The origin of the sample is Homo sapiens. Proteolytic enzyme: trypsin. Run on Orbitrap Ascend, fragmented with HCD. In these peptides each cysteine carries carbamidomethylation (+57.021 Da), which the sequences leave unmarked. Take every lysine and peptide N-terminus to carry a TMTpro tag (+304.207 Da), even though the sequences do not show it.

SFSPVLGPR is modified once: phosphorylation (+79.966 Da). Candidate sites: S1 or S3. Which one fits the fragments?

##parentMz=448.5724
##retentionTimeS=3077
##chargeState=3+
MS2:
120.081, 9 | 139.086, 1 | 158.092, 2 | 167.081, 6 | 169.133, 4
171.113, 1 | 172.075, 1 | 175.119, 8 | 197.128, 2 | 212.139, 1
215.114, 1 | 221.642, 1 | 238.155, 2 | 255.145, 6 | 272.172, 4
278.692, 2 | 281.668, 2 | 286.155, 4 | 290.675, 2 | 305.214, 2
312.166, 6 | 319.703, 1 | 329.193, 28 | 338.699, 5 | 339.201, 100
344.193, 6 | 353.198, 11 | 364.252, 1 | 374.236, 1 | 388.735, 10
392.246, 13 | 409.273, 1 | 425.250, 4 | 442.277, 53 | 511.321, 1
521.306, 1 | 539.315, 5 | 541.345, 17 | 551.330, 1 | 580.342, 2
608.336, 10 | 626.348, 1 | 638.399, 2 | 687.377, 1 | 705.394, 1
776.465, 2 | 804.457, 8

Site assignment: S3 (SFS(ph)PVLGPR). Fits S3, not S1: b1 at 392.246 and b2 at 539.315.

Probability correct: 99%
Ion assignments: 442.277: y4; 329.193: y3; 541.345: y5; 392.246: b1; 608.336: b3-98; 120.081: imm. F; 175.119: y1; 804.457: b5-98; 312.166: y3-17; 255.145: y2-17; 539.315: b2; 425.250: y4-17; 169.133: internal-PV-28; 272.172: y2; 305.214: cleaved tag; 158.092: y1-17; 638.399: y6; 197.128: internal-PV; 705.394: b4-98; 521.306: b2-18; 511.321: a2; 319.703: y6^2+; 221.642: y4^2+; 364.252: a1; 171.113: internal-LG